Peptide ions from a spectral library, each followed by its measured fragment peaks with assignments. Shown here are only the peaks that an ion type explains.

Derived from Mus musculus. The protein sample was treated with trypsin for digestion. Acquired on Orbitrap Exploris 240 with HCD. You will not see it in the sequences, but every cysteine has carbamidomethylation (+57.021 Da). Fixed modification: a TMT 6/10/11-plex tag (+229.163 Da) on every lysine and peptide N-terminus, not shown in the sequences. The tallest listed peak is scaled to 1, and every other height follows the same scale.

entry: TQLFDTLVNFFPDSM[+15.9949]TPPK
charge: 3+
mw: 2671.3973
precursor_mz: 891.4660
MZ: [570.373,935.489,376.270,120.079,1048.571,917.476,834.443,473.322,230.167,1261.674,572.352,671.421,459.269,1053.561]
intensity: [1.00,0.76,0.59,0.54,0.52,0.48,0.44,0.43,0.37,0.29,0.28,0.26,0.20,0.18]
annotation: ["y3","b6","y1","imm F","b7","b6-18","b5","y2","cleaved tag","b9","b3","y4","b2","y8-64"]
Certainty: 99%

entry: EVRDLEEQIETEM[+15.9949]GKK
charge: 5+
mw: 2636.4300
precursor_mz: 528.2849
MZ: [614.812,550.784,552.336,395.775,486.263,584.335,437.293,616.855,469.293,230.166,671.354,648.852,501.814,376.269,735.871,712.371,606.301,421.743,1100.562,1228.609,662.846,365.202,533.812]
intensity: [1.00,0.60,0.31,0.26,0.25,0.22,0.20,0.20,0.16,0.15,0.13,0.13,0.13,0.12,0.06,0.06,0.06,0.06,0.05,0.05,0.05,0.04,0.04]
annotation: ["b8^2","b7^2","y6-64^2","y3^2","b6^2","y6^2","y4-64^2","y7-64^2","y4^2","cleaved tag","b9^2","y7^2","y5-64^2","y1","b10^2","b4-17","b8-17^2","b5^2","b7","b8","b9-17^2","b4^2","y5^2"]
Certainty: 99%

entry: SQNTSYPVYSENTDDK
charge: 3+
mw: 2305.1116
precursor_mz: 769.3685
MZ: [136.074,910.432,747.371,729.361,376.270,230.167,169.131,882.437,606.320,491.295,246.152,660.341,707.366,197.125,821.407,892.422,559.295,1037.479,1106.551,719.376,1200.538,804.381,445.254,632.346,1078.556,950.449,1183.516,1020.453,217.079,251.098,360.187,189.084,233.089,1007.482,216.095,642.331,1019.469,223.104,932.438,317.197,171.074,1182.529,933.428,803.398,199.068]
intensity: [1.00,0.79,0.77,0.50,0.45,0.35,0.35,0.34,0.31,0.31,0.30,0.26,0.25,0.23,0.22,0.19,0.18,0.18,0.17,0.15,0.13,0.13,0.12,0.11,0.09,0.08,0.07,0.06,0.06,0.05,0.05,0.05,0.05,0.05,0.05,0.05,0.05,0.04,0.04,0.04,0.04,0.04,0.04,0.03,0.03]
annotation: ["imm Y","b6","b5","b5-18","y1","cleaved tag","internal PV-28","a6","y3","y2","y2^2","b4","y4","internal PV","y5","b6-18","b3","y7","b8","a5","y8","y5-17","b2","a4","a8","y6","y8-17","y7-17","internal SE","internal SY","internal YPV","internal TS","internal SY-18","b7","internal NT","b4-18","y7-18","internal SY-28","y6-18","b1","internal TS-18","y8-18","y6-17","y5-18","internal SE-18"]
Certainty: 99%

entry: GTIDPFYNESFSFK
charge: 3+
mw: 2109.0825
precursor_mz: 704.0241
MZ: [616.341,136.074,860.457,610.367,120.079,376.270,523.336,832.463,757.432,713.391,844.463,230.166,501.316,388.233,207.110,278.109,1023.518,217.130,244.089,473.321,226.079,995.523,973.504,1087.546,245.125,955.495,360.239,235.104,1137.564,287.187,216.095,1250.604,598.329,826.452,592.356]
intensity: [1.00,0.55,0.42,0.39,0.34,0.22,0.22,0.20,0.17,0.17,0.15,0.15,0.12,0.09,0.07,0.06,0.06,0.05,0.05,0.05,0.04,0.04,0.04,0.03,0.03,0.03,0.02,0.02,0.02,0.02,0.02,0.02,0.02,0.02,0.01]
annotation: ["b4","imm Y","b6","y3","imm F","y1","y2","a6","y4","b5","y5","cleaved tag","b3","b2","internal SF-28","internal YN","b7","internal PF-28","internal NE","a3","internal NE-18","a7","y6","y7","internal PF","y6-18","a2","internal SF","b8","b1","internal NE-28","y8","b4-18","y5-18","y3-18"]
Certainty: 99%

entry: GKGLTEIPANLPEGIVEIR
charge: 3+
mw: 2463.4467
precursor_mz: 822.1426
MZ: [522.818,912.499,1307.711,230.166,579.862,1044.633,579.359,283.136,686.408,288.198,1157.711,175.116,458.298,1139.617,513.813,627.884,1016.630,284.120,407.775,815.447,1129.713,816.465,720.420,814.541]
intensity: [1.00,0.54,0.44,0.32,0.27,0.27,0.25,0.23,0.19,0.19,0.16,0.15,0.15,0.11,0.10,0.10,0.09,0.08,0.07,0.07,0.07,0.07,0.06,0.05]
annotation: ["b6^2","y8","y12","cleaved tag","b7^2 M+1","b6","b7^2","internal PAN","y6","y2","b7","y1","b5^2","y10","b6-18^2","b8^2","a6","internal PEG","b4^2","y7","a7","precursor-17^3","b10^2","b4"]
Certainty: 99%

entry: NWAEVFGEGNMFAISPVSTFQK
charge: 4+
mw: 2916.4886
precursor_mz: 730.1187
MZ: [829.425,120.079,504.326,376.270,651.395,601.321,839.466,1035.589,976.492,230.166,169.131,801.436,487.301,187.068,752.439,530.284,1033.510,197.125,1162.550,1122.618,205.094]
intensity: [1.00,0.88,0.68,0.55,0.39,0.34,0.34,0.31,0.28,0.26,0.20,0.20,0.18,0.16,0.16,0.15,0.14,0.12,0.10,0.09,0.07]
annotation: ["b5","imm F","y2","y1","y3","b3","y5","y7","b6","cleaved tag","internal PV-28","a5","y2-17","internal GE","y4","b2","b7","internal PV","b8","y8","internal FG"]
Certainty: 99%